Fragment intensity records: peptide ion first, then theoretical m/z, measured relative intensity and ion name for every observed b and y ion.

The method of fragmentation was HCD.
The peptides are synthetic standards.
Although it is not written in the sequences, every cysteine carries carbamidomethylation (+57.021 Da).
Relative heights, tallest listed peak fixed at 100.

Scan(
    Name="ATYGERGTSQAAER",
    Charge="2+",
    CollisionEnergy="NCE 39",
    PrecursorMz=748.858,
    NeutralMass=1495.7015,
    productMz=[173.0921, 175.1190, 304.1616, 446.2358, 488.2520, 661.3264, 762.3741, 819.3955, 1051.4803, 1193.5546, 1322.5972],
    h=[21, 100, 13, 15, 30, 21, 19, 80, 20, 18, 28],
    ann=["b2", "y1", "y2", "y4", "y9++", "y6", "y7", "y8", "b10", "b12", "b13"]
)

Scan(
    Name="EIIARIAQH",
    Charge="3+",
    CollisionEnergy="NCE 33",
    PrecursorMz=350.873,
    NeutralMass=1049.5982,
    productMz=[156.0768, 243.1339, 284.1353, 312.6824, 348.2010, 355.1725, 404.7430, 468.2565, 624.3576, 695.3947],
    h=[100, 1, 1, 4, 33, 4, 18, 3, 2, 8],
    ann=["y1", "b2", "y2", "y5++", "y6++", "y3", "y7++", "y4", "y5", "y6"]
)

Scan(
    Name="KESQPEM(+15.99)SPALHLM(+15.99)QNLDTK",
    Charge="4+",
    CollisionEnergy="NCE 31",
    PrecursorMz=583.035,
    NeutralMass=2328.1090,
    productMz=[147.1128, 173.0921, 237.1214, 248.1605, 258.1448, 285.6477, 345.1768, 350.1690, 363.1874, 423.6867, 466.2466, 473.2354, 558.2793, 570.2882, 619.6342, 650.3399, 662.3204, 698.8663, 718.3730, 742.3823, 815.9000, 865.4084, 978.4924, 1115.5514],
    h=[34, 3, 3, 79, 15, 5, 6, 4, 16, 4, 13, 100, 20, 6, 6, 6, 4, 85, 11, 53, 34, 17, 11, 14],
    ann=["y1", "b3++", "b4++", "y2", "b2", "b5++", "b3", "b6++", "y3", "b7++", "y12+++", "b4", "y9++", "b5", "y16+++", "y11++", "y17+++", "y12++", "y6", "y13++", "y14++", "y7", "y8", "y9"]
)

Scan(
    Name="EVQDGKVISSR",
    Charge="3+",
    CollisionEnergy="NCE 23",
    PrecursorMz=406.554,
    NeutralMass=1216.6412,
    productMz=[175.0951, 175.1190, 229.1183, 231.6372, 262.1510, 281.1714, 345.2189, 349.1830, 357.1768, 373.7296, 431.2431, 462.2671, 495.2724, 544.8066, 561.3355, 657.3203, 746.4519, 756.3887],
    h=[2, 2, 7, 8, 6, 2, 5, 96, 1, 39, 100, 48, 79, 7, 17, 1, 2, 2],
    ann=["y3++", "y1", "b2", "y4++", "y2", "y5++", "y6++", "y3", "b3", "y7++", "y8++", "y4", "y9++", "y10++", "y5", "b6", "y7", "b7"]
)

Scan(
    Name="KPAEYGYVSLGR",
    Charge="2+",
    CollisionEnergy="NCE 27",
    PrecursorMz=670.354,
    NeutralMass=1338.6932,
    productMz=[175.1190, 226.1550, 232.1404, 297.1921, 345.2245, 426.2347, 432.2565, 457.7402, 531.3250, 589.2980, 606.3064, 646.3195, 694.3882, 751.4097, 809.3828, 908.4512, 914.4730, 995.4833, 1043.5156, 1108.5674, 1114.5527, 1165.5887, 1211.6055],
    h=[6, 29, 4, 9, 3, 13, 13, 1, 12, 16, 100, 5, 10, 44, 3, 5, 44, 2, 33, 2, 53, 3, 78],
    ann=["y1", "b2", "y2", "b3", "y3", "b4", "y4", "y8++", "y5", "b5", "y11++", "b6", "y6", "y7", "b7", "b8", "y8", "b9", "y9", "b10", "y10", "b11", "y11"]
)

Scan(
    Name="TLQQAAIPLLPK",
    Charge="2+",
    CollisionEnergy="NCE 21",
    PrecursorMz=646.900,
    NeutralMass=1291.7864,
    productMz=[147.1128, 215.1390, 244.1656, 343.1976, 357.2496, 471.2562, 539.8346, 542.2933, 567.3865, 596.3766, 613.3304, 680.4705, 726.4145, 751.5076, 822.5447, 936.5513, 950.6033, 1049.6354, 1078.6619],
    h=[4, 23, 54, 30, 8, 20, 100, 33, 88, 5, 24, 26, 42, 66, 46, 13, 50, 33, 16],
    ann=["y1", "b2", "y2", "b3", "y3", "b4", "y10++", "b5", "y5", "y11++", "b6", "y6", "b7", "y7", "y8", "b9", "y9", "b10", "y10"]
)

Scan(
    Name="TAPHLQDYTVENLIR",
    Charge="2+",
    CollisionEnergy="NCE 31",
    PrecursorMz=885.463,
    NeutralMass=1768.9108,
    productMz=[173.0921, 175.1190, 270.1448, 288.2030, 407.2037, 515.3300, 520.2878, 644.3726, 648.3464, 743.4410, 750.8939, 799.4203, 834.9388, 844.4887, 1007.5520, 1122.5790, 1250.6376, 1255.5953, 1363.7216, 1500.7805],
    h=[2, 10, 2, 2, 15, 5, 10, 3, 2, 5, 27, 100, 3, 10, 24, 21, 46, 2, 42, 10],
    ann=["b2", "y1", "b3", "y2", "b4", "y4", "b5", "y5", "b6", "y6", "y12++", "y13++", "y14++", "y7", "y8", "y9", "y10", "b11", "y11", "y12"]
)

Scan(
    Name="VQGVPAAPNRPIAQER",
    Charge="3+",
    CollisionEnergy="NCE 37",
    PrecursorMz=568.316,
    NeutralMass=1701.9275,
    productMz=[175.1190, 228.1343, 285.1557, 384.2242, 503.2572, 540.7991, 576.3176, 611.8362, 660.3625, 709.8968, 713.3940, 738.4075, 802.4368],
    h=[12, 18, 25, 2, 1, 6, 6, 4, 100, 3, 7, 49, 2],
    ann=["y1", "b2", "b3", "b4", "y4", "y9++", "y10++", "y11++", "y12++", "y13++", "y6", "y14++", "y15++"]
)

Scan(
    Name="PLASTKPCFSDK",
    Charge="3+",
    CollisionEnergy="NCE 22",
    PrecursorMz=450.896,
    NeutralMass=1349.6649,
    productMz=[147.1128, 211.1441, 262.1397, 282.1812, 299.6816, 348.2080, 349.1718, 369.2133, 377.1654, 428.2233, 470.2609, 491.7368, 496.2402, 535.2527, 545.2735, 570.7713, 598.3559, 602.7870, 627.3134, 656.2708, 753.3236, 1069.4983],
    h=[5, 22, 1, 5, 1, 1, 1, 1, 9, 1, 1, 2, 1, 14, 1, 100, 2, 7, 33, 1, 8, 1],
    ann=["y1", "b2", "y2", "b3", "b6++", "b7++", "y3", "b4", "y6++", "b8++", "b5", "y8++", "y4", "y9++", "b10++", "y10++", "b6", "b11++", "y11++", "y5", "y6", "y9"]
)